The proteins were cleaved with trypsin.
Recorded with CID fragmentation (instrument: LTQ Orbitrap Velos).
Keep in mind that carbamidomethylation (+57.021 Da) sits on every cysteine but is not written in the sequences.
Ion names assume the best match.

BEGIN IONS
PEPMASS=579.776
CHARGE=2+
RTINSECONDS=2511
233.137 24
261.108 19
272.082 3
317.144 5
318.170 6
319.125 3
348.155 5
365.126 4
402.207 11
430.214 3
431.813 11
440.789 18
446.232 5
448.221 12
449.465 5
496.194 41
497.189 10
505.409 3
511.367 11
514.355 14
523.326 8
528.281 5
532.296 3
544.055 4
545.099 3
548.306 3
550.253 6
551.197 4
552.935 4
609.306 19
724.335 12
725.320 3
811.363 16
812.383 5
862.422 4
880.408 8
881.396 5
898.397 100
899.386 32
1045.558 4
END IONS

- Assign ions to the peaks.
  318.170 (y3 +NGK), 446.232 (y4 +Q), 609.306 (y5 +Y), 724.335 (y6 +D), 811.363 (y7 +S), 898.397 (y8 +S), 550.253 (b5), 880.408 (y8-H2O), 881.396 (y8-NH3), 899.386 (y8 M+1)

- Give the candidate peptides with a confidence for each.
  LFSSDYQNGK
Est. probability: 0.99
Runners-up: none found

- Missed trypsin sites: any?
  No.

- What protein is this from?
  Lppt protein (mhp384, Q600S0, Mesomycoplasma hyopneumoniae), residues 868 to 877.

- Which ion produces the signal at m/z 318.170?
  At m/z 318.170: y3, corresponding to the last 3 residues (NGK), charge 1+.